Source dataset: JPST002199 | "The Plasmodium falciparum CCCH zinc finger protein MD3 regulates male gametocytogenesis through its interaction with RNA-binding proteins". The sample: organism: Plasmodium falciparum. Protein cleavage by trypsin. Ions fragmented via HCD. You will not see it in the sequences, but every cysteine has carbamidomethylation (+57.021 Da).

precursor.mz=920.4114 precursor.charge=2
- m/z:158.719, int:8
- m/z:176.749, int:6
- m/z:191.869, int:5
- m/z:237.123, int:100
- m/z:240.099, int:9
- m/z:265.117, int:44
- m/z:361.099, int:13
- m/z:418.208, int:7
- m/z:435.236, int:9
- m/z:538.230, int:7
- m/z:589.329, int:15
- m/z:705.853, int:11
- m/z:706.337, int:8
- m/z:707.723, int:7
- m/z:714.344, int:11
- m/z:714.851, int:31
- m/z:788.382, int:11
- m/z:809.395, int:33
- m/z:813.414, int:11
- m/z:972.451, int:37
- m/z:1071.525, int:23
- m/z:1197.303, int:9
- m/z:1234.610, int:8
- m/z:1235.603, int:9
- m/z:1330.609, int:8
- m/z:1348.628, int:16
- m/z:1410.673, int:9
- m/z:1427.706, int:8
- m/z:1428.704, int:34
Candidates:
#1 MSCLNYVYPYNPYR (probable, 90%)
Calculated monoisotopic mass: 1838.8120 Da; Precursor mass error: -2.0 ppm
Marked peaks: y3 at 435.24 | y6 at 809.40 | y7 at 972.45 | y8 at 1071.53 | y10 at 1348.63 | y3-17 at 418.21 | b3-18 at 361.10 | int YPYN at 538.23